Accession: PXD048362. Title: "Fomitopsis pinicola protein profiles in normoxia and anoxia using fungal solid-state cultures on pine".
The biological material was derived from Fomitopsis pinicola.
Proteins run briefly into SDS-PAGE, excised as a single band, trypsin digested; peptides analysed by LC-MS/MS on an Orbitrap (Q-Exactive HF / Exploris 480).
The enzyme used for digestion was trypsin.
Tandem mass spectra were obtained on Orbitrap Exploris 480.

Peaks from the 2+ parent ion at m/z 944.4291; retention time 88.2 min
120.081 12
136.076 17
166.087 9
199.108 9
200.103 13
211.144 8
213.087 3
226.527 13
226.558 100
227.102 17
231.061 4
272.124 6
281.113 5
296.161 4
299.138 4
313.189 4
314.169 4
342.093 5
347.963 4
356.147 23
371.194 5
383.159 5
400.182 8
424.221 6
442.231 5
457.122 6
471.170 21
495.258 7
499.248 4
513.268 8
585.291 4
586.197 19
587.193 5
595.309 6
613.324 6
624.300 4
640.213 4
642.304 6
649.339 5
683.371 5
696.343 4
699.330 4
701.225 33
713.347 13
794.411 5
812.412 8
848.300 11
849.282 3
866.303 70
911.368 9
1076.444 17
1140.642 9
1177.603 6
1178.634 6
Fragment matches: [(166.09, "y1 +F"), (281.11, "y2 +D"), (640.21, "y5 +EDD"), (866.30, "y7 +PE"), (1076.44, "y9 +PL"), (314.17, "b3 +ELA"), (442.23, "b4 +Q"), (513.27, "b5 +A"), (642.30, "b6 +E"), (713.35, "b7 +A"), (812.41, "b8 +V"), (848.30, "y7-H2O"), (296.16, "b3-H2O"), (424.22, "b4-H2O"), (495.26, "b5-H2O"), (624.30, "b6-H2O"), (794.41, "b8-H2O"), (272.12, "internal AEA"), (313.19, "internal LAQ"), (356.15, "internal PEE"), (371.19, "internal AEAV"), (400.18, "internal AQAE"), (471.17, "internal PEED"), (586.20, "internal PEEDD"), (701.23, "internal PEEDDD"), (120.08, "Imm-F")]
Candidate sequences:
1. ELAQAEAVPLPEEDDDF, 0.99
Precursor error: +0.8 ppm | Explained intensity: 53% | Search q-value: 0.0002 | Precursor neutral mass: 1886.844 Da | Residues the ladder does not order: E1-A3, P9-L10, P11-E12, E13-D15